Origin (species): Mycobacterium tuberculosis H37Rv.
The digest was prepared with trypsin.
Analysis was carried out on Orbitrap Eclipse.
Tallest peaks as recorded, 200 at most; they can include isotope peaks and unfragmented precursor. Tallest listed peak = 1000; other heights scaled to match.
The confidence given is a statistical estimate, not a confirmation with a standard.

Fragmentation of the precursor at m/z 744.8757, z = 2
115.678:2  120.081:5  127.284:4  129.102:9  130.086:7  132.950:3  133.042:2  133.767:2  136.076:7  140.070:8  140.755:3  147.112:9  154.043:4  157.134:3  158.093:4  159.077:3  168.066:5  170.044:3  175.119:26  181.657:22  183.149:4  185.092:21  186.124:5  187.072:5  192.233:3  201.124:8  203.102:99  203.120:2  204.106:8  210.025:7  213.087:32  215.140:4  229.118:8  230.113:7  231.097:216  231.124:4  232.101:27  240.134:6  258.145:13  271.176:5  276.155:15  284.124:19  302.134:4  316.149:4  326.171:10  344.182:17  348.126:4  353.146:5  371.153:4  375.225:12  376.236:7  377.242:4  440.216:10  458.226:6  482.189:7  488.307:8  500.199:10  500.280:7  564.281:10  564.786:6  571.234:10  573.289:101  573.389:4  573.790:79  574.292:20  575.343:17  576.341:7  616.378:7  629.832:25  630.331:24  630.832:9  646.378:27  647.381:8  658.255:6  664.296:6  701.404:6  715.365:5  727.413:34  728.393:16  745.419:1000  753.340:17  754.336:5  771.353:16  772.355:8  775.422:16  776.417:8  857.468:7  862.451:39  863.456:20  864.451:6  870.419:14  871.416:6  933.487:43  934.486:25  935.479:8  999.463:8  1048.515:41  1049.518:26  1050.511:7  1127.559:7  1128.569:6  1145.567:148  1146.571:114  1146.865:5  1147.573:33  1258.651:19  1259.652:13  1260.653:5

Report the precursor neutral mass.
1487.737 Da, found by subtracting 1.00728 from the m/z and multiplying the difference by 2.

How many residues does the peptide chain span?
Number of residues: 14.

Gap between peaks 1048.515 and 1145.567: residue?
Spacing 97.052 -> proline (P), residue mass 97.053.

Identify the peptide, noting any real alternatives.
#1 TELPDASEASLVEK	very high, 99%

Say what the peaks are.
y1-H2O	129.102
y1-NH3	130.086
y1	147.112
AS internal	159.077
DA internal	187.072
SL internal	201.124
a2	203.102
a2 isotope	204.106
b2-H2O	213.087
VE internal	229.118
b2	231.097
b2 isotope	232.101
y2-H2O	258.145
y2	276.155
PDA internal	284.124
b3-H2O	326.171
b3	344.182
PDAS internal	371.153
y3	375.225
y4	488.307
PDASE internal	500.199
y11-H2O^2+	564.281
y11-H2O^2+ isotope	564.786
PDASEA internal	571.234
y11^2+	573.289
y11^2+ isotope	573.790
y11^2+ 2nd isotope	574.292
y5	575.343
y5 isotope	576.341
y12^2+	629.832
y12^2+ isotope	630.331
y12^2+ 2nd isotope	630.832
y6	646.378
y6 isotope	647.381
y7	775.422
y8	862.451
y8 isotope	863.456
y9	933.487
y9 isotope	934.486
y10	1048.515
y10 isotope	1049.518
y11-H2O	1127.559
y11-H2O isotope	1128.569
y11	1145.567
y11 isotope	1146.571
y11 2nd isotope	1147.573
y12	1258.651
y12 isotope	1259.652
y12 2nd isotope	1260.653

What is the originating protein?
Probable short-chain type dehydrogenase/reductase (Rv2509, I6Y9I3), residues 192 to 205.

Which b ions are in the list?
b2 and b3.

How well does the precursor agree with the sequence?
We calculate m/z 744.8750, so the error is +0.9 ppm.

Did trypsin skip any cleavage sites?
No missed cleavages.